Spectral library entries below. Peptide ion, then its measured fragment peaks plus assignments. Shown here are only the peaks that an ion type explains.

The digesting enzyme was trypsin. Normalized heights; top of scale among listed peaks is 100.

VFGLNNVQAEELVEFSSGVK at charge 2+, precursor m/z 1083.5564
    120.081 = 29 <immonium F>
    129.102 = 51 <y1-H2O>
    147.112 = 23 <y1>
    219.149 = 23 <a2>
    247.144 = 19 <b2>
    304.166 = 49 <b3>
    477.266 = 31 <y5>
    624.336 = 42 <y6>
    628.307 = 38 <b6-NH3>
    645.341 = 22 <b6>
    727.372 = 18 <b7-NH3>
    744.394 = 18 <b7>
    753.379 = 62 <y7>
    852.449 = 40 <y8>
    965.531 = 26 <y9>
    1094.579 = 31 <y10>
    1223.609 = 58 <y11>
    1276.644 = 16 <y12-H2O>
    1294.652 = 97 <y12>
    1405.696 = 56 <y13-NH3>
    1422.712 = 100 <y13>
    1521.774 = 39 <y14>
    1635.842 = 31 <y15>
    1749.868 = 15 <y16>
Match confidence: very high

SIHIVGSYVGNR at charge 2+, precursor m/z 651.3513
    110.071 = 33 <immonium H>
    136.076 = 1 <immonium Y>
    173.128 = 7 <a2>
    175.119 = 6 <y1>
    223.156 = 18 <internal IH-CO>
    251.151 = 16 <internal IH>
    320.172 = 14 <b3-H2O>
    329.157 = 2 <y3-NH3>
    338.183 = 53 <b3>
    346.183 = 2 <y3>
    350.220 = 3 <internal HIV>
    423.274 = 3 <a4>
    445.251 = 2 <y4>
    451.270 = 15 <b4>
    608.319 = 3 <y5>
    695.348 = 6 <y6>
    752.369 = 50 <y7>
    851.438 = 100 <y8>
    964.523 = 54 <y9>
    1101.581 = 34 <y10>
Match confidence: very high

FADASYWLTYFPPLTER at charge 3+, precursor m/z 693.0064
    120.080 = 46 <immonium F>
    136.075 = 39 <immonium Y>
    159.090 = 9 <immonium W>
    175.119 = 5 <y1>
    191.118 = 6 <a2>
    219.113 = 5 <b2>
    231.097 = 1 <internal TE>
    237.124 = 3 <internal TY-CO>
    265.118 = 2 <internal TY>
    322.155 = 3 <internal YW-CO>
    334.139 = 4 <b3>
    350.150 = 2 <internal YW>
    405.207 = 2 <y3>
    615.348 = 24 <y5>
    655.277 = 3 <b6>
    695.374 = 6 <y6-NH3>
    712.399 = 100 <y6>
    841.345 = 4 <b7>
    859.468 = 25 <y7>
    954.435 = 3 <b8>
    1022.530 = 13 <y8>
    1037.468 = 5 <b9-H2O>
    1123.580 = 14 <y9>
    1236.655 = 3 <y10>
Match confidence: very high